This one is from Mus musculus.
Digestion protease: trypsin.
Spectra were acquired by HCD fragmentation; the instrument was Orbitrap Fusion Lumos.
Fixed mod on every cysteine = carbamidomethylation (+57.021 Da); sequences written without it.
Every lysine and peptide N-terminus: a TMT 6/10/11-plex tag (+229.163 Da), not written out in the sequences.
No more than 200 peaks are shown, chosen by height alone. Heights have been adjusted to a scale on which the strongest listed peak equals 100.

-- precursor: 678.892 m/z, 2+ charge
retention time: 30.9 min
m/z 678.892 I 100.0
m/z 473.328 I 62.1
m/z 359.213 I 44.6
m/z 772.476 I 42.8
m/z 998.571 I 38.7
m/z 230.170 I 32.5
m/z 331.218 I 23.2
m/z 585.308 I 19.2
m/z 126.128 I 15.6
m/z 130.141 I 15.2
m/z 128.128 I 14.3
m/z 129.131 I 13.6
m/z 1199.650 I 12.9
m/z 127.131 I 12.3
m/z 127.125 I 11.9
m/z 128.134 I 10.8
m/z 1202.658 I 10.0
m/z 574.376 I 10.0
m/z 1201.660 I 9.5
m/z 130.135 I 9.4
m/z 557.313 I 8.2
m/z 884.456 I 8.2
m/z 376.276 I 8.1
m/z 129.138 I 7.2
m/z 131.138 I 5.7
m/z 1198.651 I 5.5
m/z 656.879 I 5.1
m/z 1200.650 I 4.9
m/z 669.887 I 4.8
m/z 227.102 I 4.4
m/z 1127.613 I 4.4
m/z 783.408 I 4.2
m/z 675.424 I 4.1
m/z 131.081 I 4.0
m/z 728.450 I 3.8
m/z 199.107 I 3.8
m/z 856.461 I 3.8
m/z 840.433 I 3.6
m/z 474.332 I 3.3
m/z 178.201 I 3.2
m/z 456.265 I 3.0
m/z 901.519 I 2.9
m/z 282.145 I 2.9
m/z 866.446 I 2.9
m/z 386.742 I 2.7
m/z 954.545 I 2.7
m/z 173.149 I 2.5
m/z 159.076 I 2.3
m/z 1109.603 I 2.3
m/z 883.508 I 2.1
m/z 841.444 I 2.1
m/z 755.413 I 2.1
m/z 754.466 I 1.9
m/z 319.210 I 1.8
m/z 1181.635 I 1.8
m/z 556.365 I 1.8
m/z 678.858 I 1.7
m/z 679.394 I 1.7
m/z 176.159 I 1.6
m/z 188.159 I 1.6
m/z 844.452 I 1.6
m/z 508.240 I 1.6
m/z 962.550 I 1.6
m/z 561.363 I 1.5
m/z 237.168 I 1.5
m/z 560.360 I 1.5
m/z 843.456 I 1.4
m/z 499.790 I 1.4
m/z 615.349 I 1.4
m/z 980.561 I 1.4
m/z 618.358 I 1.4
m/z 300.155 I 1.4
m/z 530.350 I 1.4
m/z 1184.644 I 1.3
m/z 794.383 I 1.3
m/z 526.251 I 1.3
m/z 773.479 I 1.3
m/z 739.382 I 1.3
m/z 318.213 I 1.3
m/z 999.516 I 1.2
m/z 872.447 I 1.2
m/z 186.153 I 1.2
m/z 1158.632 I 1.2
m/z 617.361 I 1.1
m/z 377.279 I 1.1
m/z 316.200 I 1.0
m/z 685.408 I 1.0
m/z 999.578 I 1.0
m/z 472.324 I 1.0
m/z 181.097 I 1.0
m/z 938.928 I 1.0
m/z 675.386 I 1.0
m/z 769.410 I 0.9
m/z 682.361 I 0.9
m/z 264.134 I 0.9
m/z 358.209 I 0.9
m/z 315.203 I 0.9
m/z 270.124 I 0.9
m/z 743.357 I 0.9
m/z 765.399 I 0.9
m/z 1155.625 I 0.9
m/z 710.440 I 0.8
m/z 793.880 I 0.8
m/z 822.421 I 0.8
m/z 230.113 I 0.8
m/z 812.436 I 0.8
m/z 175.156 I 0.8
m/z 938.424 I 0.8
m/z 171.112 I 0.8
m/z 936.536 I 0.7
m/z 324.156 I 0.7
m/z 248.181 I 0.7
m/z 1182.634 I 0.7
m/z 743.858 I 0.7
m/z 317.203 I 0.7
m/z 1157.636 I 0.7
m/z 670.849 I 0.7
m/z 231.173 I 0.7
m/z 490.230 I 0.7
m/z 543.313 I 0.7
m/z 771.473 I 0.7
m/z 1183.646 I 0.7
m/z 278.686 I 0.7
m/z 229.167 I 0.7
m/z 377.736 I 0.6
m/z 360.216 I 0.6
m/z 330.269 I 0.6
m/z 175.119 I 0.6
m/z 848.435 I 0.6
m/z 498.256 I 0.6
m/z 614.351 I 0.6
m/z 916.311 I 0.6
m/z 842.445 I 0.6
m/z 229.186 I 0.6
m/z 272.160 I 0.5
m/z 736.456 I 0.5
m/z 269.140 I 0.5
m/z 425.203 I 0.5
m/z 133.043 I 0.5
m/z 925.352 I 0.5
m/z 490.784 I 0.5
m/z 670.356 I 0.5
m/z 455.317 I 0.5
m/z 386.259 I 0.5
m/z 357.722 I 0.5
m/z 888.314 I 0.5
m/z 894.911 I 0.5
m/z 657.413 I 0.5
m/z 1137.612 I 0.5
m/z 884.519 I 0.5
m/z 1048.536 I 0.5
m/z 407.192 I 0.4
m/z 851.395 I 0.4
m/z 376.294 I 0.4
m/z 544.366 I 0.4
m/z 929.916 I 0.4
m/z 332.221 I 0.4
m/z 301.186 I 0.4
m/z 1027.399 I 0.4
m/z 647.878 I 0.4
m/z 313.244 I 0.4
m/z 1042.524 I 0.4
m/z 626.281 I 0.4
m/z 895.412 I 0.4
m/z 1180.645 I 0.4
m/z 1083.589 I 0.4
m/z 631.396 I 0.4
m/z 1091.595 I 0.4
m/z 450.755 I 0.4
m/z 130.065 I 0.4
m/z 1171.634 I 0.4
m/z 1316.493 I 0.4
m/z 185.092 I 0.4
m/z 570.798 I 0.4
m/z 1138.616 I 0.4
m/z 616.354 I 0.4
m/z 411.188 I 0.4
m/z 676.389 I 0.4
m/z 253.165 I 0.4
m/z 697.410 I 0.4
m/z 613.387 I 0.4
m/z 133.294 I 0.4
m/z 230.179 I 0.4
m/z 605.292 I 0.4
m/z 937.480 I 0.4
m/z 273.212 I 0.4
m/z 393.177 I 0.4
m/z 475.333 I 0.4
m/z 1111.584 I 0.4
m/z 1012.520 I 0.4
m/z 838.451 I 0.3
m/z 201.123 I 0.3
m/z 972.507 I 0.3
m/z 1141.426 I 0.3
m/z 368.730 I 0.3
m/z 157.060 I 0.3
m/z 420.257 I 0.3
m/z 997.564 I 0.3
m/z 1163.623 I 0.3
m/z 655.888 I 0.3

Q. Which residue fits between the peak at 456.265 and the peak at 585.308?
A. gap=129.043; residue=glutamate (E); residue mass=129.043

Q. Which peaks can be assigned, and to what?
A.
- y1, 376.276
- y2, 473.328
- y3, 574.376
- y4, 675.424
- y5, 772.476
- y5²⁺, 386.742
- y6, 901.519
- y7, 998.571
- y7²⁺, 499.790
- b1, 359.213
- b2, 456.265
- b3, 585.308
- b4, 682.361
- b5, 783.408
- b6, 884.456
- y2-H2O, 455.317
- y3-H2O, 556.365
- y4-H2O, 657.413
- y5-H2O, 754.466
- y5-H2O²⁺, 377.736
- y6-H2O, 883.508
- y7-H2O, 980.561
- y7-H2O²⁺, 490.784
- b5-H2O, 765.399
- b6-H2O, 866.446
- a1, 331.218
- a3, 557.313
- a5, 755.413
- a6, 856.461
- precursor-H2O²⁺, 669.887
- precursor²⁺, 678.892
- internal-PT-CO, 171.112
- internal-PT-H2O, 181.097
- internal-PT, 199.107
- internal-PE, 227.102
- internal-PTT-H2O, 282.145
- internal-PTT, 300.155
- internal-PEP, 324.156
- internal-PEPT, 425.203
- internal-PEPTT, 526.251
- intact tag, 230.170
- tag reporter, 126.128
- tag reporter, 127.125
- tag reporter, 127.131
- tag reporter, 128.128
- tag reporter, 128.134
- tag reporter, 129.131
- tag reporter, 129.138
- tag reporter, 130.135
- tag reporter, 130.141
- tag reporter, 131.138
- intact tag iso1, 231.173
- a1 iso1, 332.221
- b1 iso1, 360.216
- y1 iso1, 377.279
- y2 iso1, 474.332
- y2 iso2, 475.333
- precursor²⁺ iso1, 679.394
- y5 iso1, 773.479
- y6-H2O iso1, 884.519
- y7 iso1, 999.578

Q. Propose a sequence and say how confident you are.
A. EPEPTTPK (prob. 99%)

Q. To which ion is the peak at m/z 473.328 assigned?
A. Assignment for m/z 473.328: y2, i.e. the last 2 residues (PK), charge 1+.

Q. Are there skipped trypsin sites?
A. None were missed.

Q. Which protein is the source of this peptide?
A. Proteoglycan 4 (Prg4, Q9JM99), residues 373 to 380.

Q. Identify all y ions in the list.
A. y1, y2, y3, y4, y5, y6 and y7.